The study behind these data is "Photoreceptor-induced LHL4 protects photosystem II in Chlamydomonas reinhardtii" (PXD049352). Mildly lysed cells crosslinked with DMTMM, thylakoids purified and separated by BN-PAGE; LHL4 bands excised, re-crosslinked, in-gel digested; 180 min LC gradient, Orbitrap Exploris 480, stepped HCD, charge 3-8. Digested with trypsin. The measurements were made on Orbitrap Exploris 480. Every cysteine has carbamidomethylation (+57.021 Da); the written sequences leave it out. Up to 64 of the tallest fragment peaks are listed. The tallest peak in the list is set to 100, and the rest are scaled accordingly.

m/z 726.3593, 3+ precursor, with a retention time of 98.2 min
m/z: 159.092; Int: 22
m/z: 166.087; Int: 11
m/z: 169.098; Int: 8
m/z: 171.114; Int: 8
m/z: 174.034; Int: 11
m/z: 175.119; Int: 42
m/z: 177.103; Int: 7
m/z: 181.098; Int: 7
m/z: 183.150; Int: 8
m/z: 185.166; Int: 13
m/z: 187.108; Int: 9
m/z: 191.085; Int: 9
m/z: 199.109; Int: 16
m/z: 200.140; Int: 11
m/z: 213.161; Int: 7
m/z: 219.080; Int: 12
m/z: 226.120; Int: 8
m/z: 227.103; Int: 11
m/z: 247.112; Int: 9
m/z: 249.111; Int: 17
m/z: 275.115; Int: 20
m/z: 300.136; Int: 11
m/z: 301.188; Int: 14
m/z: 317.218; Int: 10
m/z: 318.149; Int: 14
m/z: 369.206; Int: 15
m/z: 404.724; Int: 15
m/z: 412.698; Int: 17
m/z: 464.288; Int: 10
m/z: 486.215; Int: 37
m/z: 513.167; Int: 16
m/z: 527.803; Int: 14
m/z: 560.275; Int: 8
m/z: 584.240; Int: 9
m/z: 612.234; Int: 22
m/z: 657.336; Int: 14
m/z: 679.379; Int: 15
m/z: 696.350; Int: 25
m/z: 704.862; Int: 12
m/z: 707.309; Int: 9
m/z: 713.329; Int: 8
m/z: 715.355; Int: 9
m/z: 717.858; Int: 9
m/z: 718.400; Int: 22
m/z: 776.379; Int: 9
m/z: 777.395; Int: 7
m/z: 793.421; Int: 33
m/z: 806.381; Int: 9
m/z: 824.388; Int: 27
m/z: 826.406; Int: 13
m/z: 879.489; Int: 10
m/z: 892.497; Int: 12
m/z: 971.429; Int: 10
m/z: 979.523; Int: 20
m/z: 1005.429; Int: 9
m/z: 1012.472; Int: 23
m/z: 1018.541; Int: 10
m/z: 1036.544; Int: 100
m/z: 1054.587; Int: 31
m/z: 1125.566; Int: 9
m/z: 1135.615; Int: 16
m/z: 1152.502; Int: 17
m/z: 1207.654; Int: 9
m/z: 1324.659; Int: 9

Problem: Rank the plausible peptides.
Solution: M(+15.99)SYDVLVM(+15.99)AVGSVNNTFGIK (0.99)

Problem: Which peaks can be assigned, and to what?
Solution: [(317.218, "y3"), (464.288, "y4"), (679.379, "y6"), (793.421, "y7"), (892.497, "y8"), (979.523, "y9"), (1036.544, "y10"), (1135.615, "y11"), (513.167, "b4"), (612.234, "b5"), (824.388, "b7"), (971.429, "b8"), (1018.541, "y10-H2O"), (707.309, "b6-H2O"), (806.381, "b7-H2O"), (584.240, "a5"), (318.149, "int VM(+15.99)A")]

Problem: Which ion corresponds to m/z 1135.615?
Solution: The ion at m/z 1135.615 is y11, corresponding to the last 11 residues (VGSVNNTFGIK), charge 1+.

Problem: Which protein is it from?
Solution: NADH:ubiquinone reductase (non-electrogenic) (CHLRE_19g750547v5, A0A2K3CNE3), residues 180 to 199.